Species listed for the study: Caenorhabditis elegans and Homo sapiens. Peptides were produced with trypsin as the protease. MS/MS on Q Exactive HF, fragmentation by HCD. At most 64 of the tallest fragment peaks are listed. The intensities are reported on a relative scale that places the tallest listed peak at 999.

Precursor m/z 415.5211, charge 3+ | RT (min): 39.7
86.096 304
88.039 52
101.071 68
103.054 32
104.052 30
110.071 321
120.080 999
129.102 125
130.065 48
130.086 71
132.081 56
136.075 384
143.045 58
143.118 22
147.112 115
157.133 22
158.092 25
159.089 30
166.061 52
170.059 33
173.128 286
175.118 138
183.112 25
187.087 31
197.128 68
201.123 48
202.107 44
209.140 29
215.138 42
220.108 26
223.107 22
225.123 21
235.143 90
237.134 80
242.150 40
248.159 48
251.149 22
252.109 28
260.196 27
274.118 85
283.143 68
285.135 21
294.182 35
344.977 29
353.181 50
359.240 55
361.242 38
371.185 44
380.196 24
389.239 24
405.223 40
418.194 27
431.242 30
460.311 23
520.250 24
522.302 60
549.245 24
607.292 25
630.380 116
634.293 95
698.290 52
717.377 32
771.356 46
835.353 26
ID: FYVHNDM(ox)FR (confidence 0.99)
Modifications: oxidation on M7 | Calculated monoisotopic mass: 1243.5444 Da | Matched intensity: 49% | Backbone bonds with an ion: 4 of 8 | Residues whose order the peaks leave open: Y2-V3, N5-F8
Marked peaks:
88.039 → imm. D
104.052 → imm. M
110.071 → imm. H
120.080 → imm. F
136.075 → imm. Y
158.092 → y1-NH3
175.118 → y1
209.140 → int VH-CO
237.134 → int VH
252.109 → int HN
283.143 → a2
405.223 → y3-CH4SO
520.250 → y4-CH4SO
549.245 → y8(2+)
634.293 → y5-CH4SO
698.290 → y5
771.356 → y6-CH4SO
835.353 → y6